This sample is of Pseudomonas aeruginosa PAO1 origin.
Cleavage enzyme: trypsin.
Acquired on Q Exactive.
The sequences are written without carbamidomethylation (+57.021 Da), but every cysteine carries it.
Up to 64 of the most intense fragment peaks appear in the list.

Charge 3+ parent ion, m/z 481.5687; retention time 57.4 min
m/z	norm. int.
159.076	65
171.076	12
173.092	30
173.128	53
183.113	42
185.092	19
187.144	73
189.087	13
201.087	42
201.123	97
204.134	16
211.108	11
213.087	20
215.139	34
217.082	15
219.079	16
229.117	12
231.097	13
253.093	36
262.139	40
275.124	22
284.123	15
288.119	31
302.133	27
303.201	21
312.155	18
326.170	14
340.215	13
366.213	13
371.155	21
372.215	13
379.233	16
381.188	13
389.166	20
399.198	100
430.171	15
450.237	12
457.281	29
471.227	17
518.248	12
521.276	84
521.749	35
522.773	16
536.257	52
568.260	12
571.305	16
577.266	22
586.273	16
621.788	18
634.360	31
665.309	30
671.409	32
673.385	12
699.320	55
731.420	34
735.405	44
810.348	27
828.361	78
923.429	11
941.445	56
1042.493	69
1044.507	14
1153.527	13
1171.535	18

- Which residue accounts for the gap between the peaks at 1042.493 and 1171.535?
  Observed difference: 129.042. Matching residue: glutamate (E). Residue mass: 129.043.

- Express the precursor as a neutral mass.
  Take the m/z, subtract 1.00728, multiply what remains by 3, and you get 1441.684 Da.

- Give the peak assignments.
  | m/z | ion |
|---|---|
| 262.139 | y2 |
| 399.198 | y3 |
| 536.257 | y4 |
| 699.320 | y5 |
| 828.361 | y6 |
| 941.445 | y7 |
| 471.227 | y7²⁺ |
| 1042.493 | y8 |
| 521.749 | y8²⁺ |
| 1171.535 | y9 |
| 586.273 | y9²⁺ |
| 621.788 | y10²⁺ |
| 665.309 | y11²⁺ |
| 201.123 | b2 |
| 1044.507 | b9 |
| 381.188 | y3-H2O |
| 518.248 | y4-H2O |
| 810.348 | y6-H2O |
| 923.429 | y7-H2O |
| 1153.527 | y9-H2O |
| 577.266 | y9-H2O²⁺ |
| 183.113 | b2-H2O |
| 173.128 | a2 |
| 159.076 | int(SA) |
| 173.092 | int(AE-CO) |
| 187.144 | int(TL-CO) |
| 201.087 | int(AE) |
| 213.087 | int(ET-H2O) |
| 215.139 | int(TL) |
| 231.097 | int(ET) |
| 253.093 | int(HD) |
| 275.124 | int(HH) |
| 284.123 | int(AET-H2O) |
| 288.119 | int(SAE) |
| 302.133 | int(AET) |
| 389.166 | int(SAET) |
| 430.171 | int(EYH) |

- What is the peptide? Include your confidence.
  ISAETLEYHHDK, 0.99

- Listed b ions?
  b2 and b9.

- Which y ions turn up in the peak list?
  y2, y3, y4, y5, y6, y7, y8, y9, y10 and y11.

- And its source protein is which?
  Superoxide dismutase [Fe] (sodB, P53641), residues 19 to 30.